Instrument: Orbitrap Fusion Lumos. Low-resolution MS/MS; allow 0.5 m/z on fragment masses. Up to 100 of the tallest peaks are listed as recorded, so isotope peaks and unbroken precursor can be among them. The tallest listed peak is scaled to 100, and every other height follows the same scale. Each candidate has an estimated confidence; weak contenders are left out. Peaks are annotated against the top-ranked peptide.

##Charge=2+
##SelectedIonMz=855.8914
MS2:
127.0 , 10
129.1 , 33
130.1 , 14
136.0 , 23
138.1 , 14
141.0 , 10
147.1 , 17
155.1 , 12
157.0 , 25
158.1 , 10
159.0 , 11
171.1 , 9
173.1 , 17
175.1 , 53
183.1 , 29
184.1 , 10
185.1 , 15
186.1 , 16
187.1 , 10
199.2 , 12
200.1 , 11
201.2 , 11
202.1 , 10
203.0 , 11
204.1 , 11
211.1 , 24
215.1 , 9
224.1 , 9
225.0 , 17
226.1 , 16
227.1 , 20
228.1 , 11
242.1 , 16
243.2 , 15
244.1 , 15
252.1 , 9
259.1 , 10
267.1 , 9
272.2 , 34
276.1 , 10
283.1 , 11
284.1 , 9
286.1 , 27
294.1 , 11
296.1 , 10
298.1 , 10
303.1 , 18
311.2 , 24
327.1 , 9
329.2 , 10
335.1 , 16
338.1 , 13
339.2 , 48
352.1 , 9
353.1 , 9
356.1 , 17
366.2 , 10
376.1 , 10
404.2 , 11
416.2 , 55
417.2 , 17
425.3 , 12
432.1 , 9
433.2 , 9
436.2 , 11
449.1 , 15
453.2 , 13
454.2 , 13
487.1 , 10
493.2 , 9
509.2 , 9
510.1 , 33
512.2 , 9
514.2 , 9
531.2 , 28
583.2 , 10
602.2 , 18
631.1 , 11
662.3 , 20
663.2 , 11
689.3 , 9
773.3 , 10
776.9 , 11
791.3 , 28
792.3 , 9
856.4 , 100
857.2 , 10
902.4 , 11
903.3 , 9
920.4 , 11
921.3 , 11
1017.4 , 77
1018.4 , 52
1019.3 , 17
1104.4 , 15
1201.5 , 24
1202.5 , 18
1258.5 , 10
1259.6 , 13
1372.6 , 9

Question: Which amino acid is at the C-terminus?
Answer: Arginine, written R.

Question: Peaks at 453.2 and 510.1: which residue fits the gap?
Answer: gap=56.9; residue=glycine (G); residue mass=57.0

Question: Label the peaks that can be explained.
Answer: y1-H2O (157.0); y1 (175.1); a2 (183.1); b2 (211.1); y2-NH3 (286.1); y2 (303.1); a3 (311.2); b3 (339.2); y3 (416.2); y3 M+1 (417.2); b4-NH3 (436.2); b4 (453.2); b5-NH3 (493.2); y8(2+) (509.2); b5 (510.1); y4-NH3 (514.2); y4 (531.2); y5 (662.3); b8-H2O or y6-H2O (773.3); y6 or b8 (791.3); b9-H2O or y7-H2O (902.4); y7 or b9 (920.4); y8 (1017.4); y8 M+1 (1018.4); y9 (1104.4); y10 (1201.5); y10 M+1 (1202.5); y11 (1258.5); y12 (1372.6)

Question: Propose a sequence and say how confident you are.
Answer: (-17.03)-QVQNGPSPEEMDIQR
Chance of being right: 99%